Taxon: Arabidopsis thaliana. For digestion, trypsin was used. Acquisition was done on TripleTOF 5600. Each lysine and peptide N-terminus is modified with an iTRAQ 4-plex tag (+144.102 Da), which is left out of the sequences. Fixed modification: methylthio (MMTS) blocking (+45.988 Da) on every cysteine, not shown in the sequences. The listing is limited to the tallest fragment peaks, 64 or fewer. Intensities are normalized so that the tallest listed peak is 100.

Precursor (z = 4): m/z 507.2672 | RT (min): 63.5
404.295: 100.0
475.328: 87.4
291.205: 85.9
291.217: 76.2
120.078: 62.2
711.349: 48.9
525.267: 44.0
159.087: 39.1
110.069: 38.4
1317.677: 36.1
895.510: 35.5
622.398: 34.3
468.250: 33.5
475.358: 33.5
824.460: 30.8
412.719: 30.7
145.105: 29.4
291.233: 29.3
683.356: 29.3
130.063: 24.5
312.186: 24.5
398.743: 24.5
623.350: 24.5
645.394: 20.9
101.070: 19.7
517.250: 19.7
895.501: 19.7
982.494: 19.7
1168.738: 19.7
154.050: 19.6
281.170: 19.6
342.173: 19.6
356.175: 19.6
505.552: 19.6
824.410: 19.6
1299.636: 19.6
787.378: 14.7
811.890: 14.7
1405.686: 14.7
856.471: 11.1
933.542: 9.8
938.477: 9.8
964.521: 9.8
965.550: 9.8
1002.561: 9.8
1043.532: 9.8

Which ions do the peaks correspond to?
y1	291.217
y2	404.295
y3	475.328
y6	856.471
b2	468.250
b3	525.267
b4	711.349
b4 2+	356.175
b5 2+	412.719
b7	982.494
b13 2+	811.890
b10-H2O	1299.636
a4	683.356
imm H	110.069

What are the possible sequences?
WHGWLASSTFSM(ox)ALK
Probability correct: 0.99

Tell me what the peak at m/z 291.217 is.
Ion: y1. m/z: 291.217. Corresponds to the last residue (K), charge 1+.

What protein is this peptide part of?
Glycolipid transfer protein 1 (GLTP1, O22797), residues 137 to 151.

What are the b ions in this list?
b2, b3, b4, b5, b7 and b13.